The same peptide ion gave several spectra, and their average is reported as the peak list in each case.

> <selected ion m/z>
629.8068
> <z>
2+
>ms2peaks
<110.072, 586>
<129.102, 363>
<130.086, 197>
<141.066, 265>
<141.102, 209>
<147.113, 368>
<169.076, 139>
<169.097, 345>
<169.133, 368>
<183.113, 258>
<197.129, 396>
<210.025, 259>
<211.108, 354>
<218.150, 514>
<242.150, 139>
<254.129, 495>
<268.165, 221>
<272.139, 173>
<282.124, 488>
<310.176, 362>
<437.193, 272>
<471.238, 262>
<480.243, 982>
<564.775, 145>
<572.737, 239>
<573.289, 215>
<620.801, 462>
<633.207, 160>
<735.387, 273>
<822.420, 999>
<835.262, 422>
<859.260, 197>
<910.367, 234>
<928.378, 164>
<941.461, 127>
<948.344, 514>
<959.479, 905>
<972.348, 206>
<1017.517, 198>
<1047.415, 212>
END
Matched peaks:
110.072,H immonium
129.102,y1-H2O
130.086,y1-NH3
147.113,y1
218.150,y2
272.139,a2
282.124,b2-H2O
437.193,b3
471.238,y9-H2O(2+)
480.243,y9(2+)
564.775,y10-NH3(2+)
573.289,y10(2+)
620.801,precursor-H2O(2+)
735.387,y7
822.420,y8
910.367,b8-H2O
928.378,b8
941.461,y9-H2O
959.479,y9
Possible peptides: {"(+42.01)-AWHSSSETIAK": "99%"}
Modifications: acetylation on the N-terminus; Protein: Alkyl hydroperoxide reductase C (ahpC, P0AE08); Position in protein: 81-91; Species: Escherichia coli

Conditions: The sample comes from Escherichia coli. Fragmentation = HCD.